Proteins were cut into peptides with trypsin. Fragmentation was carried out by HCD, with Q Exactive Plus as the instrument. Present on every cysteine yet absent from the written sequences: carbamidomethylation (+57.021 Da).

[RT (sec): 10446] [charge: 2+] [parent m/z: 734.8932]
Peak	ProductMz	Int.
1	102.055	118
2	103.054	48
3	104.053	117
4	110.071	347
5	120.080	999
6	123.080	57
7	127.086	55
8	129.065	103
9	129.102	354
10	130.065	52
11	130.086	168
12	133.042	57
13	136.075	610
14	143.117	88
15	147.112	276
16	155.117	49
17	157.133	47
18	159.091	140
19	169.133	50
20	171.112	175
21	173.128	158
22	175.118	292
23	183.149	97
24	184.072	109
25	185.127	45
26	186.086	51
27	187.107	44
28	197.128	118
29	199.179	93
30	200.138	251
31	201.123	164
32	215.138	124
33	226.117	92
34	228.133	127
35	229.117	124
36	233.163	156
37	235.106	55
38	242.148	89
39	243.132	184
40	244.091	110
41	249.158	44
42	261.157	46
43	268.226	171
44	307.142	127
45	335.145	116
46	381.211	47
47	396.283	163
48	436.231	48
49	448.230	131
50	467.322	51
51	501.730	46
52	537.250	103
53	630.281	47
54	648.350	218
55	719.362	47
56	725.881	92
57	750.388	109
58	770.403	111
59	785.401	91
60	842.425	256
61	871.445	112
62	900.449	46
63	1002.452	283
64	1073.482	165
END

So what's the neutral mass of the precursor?
1467.772 Da, the result of (m/z minus 1.00728) times 2.

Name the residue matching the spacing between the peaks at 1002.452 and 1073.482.
The gap equals 71.030 and corresponds to alanine (A), which has a residue mass of 71.037.

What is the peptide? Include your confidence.
(myr)-GQACGHSILCR
Certainty: 0.85
Competing matches: none found

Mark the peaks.
110.071 = immonium H; 133.042 = immonium C(cam); 175.118 = y1; 268.226 = b1; 335.145 = y2; 396.283 = b2; 448.230 = y3; 467.322 = b3; 501.730 = y8++; 537.250 = y9++; 648.350 = y5; 725.881 = prec-H2O++; 785.401 = y6; 842.425 = y7; 1002.452 = y8; 1073.482 = y9

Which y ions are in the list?
y1, y2, y3, y5, y6, y7, y8 and y9.

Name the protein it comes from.
cGMP-dependent 3',5'-cyclic phosphodiesterase (Pde2a, Q922S4), residues 2 to 12.

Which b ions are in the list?
b1, b2 and b3.

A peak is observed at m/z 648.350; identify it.
Ion y5 is the peak at m/z 648.350: the last 5 residues (SILCR), charge 1+.